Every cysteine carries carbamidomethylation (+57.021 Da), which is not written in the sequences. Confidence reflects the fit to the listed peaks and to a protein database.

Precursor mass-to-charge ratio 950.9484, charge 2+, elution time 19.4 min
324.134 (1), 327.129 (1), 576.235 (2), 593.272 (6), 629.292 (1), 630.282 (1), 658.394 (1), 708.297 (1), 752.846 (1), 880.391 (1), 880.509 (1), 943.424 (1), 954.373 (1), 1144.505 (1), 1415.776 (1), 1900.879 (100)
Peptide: AGVGQTDKEGHIDMSAER - low
Peak identities:
1900.879: precursor+
593.272: y5+
576.235: y5-NH3+
629.292: b7+
708.297: y6+
1144.505: y10+

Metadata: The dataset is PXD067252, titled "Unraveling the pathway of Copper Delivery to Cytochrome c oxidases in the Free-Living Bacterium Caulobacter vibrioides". Species: Caulobacter vibrioides NA1000. The sample: strain: NA1000; material: whole cells. The sample was digested using trypsin. Analysis was carried out on timsTOF Pro.